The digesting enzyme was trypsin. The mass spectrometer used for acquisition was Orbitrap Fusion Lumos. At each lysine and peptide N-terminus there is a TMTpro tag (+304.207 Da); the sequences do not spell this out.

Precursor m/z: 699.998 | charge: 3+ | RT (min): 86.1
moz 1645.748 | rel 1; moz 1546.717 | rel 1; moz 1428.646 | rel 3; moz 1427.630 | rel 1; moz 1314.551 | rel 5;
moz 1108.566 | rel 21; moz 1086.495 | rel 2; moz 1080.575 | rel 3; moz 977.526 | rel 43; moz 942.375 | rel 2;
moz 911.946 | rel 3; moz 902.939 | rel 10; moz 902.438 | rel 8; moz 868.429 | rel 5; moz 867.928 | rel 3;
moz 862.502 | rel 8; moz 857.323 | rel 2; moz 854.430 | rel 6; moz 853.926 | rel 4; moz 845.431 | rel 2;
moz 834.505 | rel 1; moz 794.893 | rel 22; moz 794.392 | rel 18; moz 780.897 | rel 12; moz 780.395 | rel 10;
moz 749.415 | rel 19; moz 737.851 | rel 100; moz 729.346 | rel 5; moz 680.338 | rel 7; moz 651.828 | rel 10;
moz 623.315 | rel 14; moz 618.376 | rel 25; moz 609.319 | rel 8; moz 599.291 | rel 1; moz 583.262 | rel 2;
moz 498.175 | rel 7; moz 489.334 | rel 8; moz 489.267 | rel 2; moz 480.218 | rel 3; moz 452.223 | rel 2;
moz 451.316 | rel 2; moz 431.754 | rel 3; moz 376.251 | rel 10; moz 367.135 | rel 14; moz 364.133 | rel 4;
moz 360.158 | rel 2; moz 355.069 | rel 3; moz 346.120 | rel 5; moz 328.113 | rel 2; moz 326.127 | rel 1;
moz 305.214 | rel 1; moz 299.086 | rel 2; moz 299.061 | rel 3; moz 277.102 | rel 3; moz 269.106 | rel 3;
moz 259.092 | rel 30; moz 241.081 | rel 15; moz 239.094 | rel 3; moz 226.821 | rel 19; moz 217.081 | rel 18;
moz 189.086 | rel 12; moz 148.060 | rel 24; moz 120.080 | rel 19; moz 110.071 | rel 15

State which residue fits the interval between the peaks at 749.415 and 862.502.
Taking the difference yields 113.087, in agreement with leucine or isoleucine (L/I), residue mass 113.084.

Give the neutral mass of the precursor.
2096.972 Da = 3 × (m/z − 1.00728).

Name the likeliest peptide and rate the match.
{"ALEMIDMHGGDLFSEE": "very high, 99%"}

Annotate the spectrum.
{"b11(2+)": 737.851, "b6": 977.526, "y2-H2O": 259.092, "b3": 618.376, "y1": 148.060, "b12(2+)+i": 794.893, "b7": 1108.566, "imm. F": 120.080, "b4": 749.415, "b12(2+)": 794.392, "int. SE": 217.081, "imm. H": 110.071, "int. HGGD": 367.135, "b8(2+)": 623.315, "int. SE-CO": 189.086, "b9(2+)": 651.828, "b1": 376.251, "b14-H2O(2+)+i": 902.939, "b2": 489.334, "b5": 862.502, "b14-H2O(2+)": 902.438, "b10(2+)": 680.338, "b13(2+)+i": 868.429, "y3-H2O": 346.120, "y3": 364.133, "b13(2+)": 867.928, "a7": 1080.575, "y2": 277.102, "int. MH": 269.106, "int. MID": 360.158, "a5": 834.505, "tag ion": 305.214, "int. MHG": 326.127}

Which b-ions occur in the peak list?
b1, b2, b3, b4, b5, b6, b7, b8, b9, b10, b11, b12 and b13.

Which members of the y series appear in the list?
y1, y2 and y3.

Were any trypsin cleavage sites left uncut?
No.

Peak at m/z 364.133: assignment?
You are looking at y3 at m/z 364.133, which corresponds to the last 3 residues (SEE), charge 1+.